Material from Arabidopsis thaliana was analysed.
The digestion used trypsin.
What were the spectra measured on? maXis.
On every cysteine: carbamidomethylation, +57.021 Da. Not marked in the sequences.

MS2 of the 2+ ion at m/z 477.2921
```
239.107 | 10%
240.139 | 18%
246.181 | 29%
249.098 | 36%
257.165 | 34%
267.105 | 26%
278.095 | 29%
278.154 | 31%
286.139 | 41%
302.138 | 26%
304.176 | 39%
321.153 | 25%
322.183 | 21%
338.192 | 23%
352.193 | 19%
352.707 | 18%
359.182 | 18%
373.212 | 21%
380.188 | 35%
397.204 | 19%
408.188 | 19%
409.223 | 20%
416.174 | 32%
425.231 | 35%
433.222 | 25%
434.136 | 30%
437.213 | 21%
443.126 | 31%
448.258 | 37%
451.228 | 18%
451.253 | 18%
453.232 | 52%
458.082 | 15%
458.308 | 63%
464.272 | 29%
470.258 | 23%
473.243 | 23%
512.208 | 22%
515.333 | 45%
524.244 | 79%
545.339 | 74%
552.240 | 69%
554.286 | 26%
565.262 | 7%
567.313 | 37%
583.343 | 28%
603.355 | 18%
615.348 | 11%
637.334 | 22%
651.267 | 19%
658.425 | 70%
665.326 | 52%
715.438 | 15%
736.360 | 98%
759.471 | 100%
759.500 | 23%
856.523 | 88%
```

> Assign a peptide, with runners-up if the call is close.
PPTLSALVR
Chance of being right: 99%
Next best: none close

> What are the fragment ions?
458.308 is y4, 470.258 is int. PTLSA, 545.339 is y5, 567.313 is b6, 583.343 is int. PTLSAL, 658.425 is y6, 759.471 is y7, 856.523 is y8

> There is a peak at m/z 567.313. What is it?
m/z 567.313 is labelled b6, which refers to the first 6 residues (PPTLSA), charge 1+.